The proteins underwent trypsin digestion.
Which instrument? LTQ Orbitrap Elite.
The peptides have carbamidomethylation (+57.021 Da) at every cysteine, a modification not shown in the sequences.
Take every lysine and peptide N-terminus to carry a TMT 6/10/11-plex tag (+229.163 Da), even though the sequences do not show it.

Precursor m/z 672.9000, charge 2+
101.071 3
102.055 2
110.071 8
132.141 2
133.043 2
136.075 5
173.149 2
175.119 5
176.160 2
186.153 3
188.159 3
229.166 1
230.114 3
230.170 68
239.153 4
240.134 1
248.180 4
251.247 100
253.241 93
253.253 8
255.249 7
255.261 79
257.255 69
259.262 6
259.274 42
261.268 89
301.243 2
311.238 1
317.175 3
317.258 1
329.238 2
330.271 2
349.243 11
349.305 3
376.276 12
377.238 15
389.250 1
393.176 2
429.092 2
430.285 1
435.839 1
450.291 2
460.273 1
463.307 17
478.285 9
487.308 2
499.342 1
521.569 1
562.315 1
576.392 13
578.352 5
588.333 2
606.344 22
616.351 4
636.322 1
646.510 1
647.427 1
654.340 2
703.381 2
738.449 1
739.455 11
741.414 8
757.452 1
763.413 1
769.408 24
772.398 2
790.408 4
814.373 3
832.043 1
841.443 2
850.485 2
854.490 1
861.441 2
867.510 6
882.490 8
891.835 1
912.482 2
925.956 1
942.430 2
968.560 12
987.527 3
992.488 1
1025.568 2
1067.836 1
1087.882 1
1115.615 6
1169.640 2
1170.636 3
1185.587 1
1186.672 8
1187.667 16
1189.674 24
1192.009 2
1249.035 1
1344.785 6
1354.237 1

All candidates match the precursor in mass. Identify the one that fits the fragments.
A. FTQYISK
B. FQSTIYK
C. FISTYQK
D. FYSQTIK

A, sequence FTQYISK.

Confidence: confident
Interpreted peaks:
- imm Q, 101.07
- imm Y, 136.08
- tag ion, 230.17
- a1, 349.24
- y1, 376.28
- b1, 377.24
- a2, 450.29
- b2-H2O, 460.27
- y2, 463.31
- b2, 478.29
- y3, 576.39
- a3, 578.35
- b3-H2O, 588.33
- b3, 606.34
- y4, 739.46
- a4, 741.41
- b4, 769.41
- y5-NH3, 850.49
- y5, 867.51
- b5, 882.49
- y6, 968.56
- precursor, 1344.79